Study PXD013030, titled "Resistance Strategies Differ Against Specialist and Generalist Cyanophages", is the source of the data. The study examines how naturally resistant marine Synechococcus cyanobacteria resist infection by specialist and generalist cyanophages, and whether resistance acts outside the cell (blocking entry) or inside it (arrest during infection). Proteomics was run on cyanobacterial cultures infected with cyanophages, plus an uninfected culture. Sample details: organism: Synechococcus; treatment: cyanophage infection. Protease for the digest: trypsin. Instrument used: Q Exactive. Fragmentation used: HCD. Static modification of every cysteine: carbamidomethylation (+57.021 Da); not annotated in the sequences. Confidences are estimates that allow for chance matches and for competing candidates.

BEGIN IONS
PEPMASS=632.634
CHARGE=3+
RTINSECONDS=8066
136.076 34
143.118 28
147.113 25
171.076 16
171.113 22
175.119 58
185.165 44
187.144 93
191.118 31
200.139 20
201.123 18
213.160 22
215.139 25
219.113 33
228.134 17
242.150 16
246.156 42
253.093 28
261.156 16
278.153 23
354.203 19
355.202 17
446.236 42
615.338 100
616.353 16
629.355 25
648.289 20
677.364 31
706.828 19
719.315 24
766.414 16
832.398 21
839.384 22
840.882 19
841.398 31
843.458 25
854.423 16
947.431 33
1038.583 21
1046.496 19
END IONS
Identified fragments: 136.076 Imm-Y; 175.119 y1; 242.150 internal-AVA; 253.093 b2; 278.153 y4-NH3++; 446.236 y8-NH3++; 629.355 y5; 719.315 b14++; 766.414 y6
Peptide: HDYEAVASDAAHGLFHR (confidence 90%)
Monoisotopic mass: 1894.8711 Da; Matched intensity: 23%; Cleavages seen: 5 of 16; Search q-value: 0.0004; Precursor neutral mass: 1894.880 Da